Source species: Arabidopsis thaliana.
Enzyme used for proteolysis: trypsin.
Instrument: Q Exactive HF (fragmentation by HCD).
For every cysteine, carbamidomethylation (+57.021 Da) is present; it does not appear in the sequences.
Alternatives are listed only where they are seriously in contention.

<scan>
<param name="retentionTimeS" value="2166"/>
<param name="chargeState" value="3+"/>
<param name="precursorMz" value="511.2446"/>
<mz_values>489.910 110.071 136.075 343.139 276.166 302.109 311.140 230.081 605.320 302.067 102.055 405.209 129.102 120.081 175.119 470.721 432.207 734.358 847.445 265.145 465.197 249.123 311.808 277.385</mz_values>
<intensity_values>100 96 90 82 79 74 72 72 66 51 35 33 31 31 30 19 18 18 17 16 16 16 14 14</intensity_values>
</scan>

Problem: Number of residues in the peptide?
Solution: 12 residues long.

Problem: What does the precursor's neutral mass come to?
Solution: 1530.712 Da, i.e. (m/z − 1.00728) × 3.

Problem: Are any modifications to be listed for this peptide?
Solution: Yes. Modification list: oxidation on M2.

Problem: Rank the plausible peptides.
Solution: HM[+15.9949]REDIESIETR (0.99)

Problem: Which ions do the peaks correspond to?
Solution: 102.055 (imm E), 110.071 (imm H), 175.119 (y1), 276.166 (y2), 343.139 (b5++), 405.209 (y3), 489.910 (p-CH4SO+++), 605.320 (y5), 734.358 (y6), 847.445 (y7)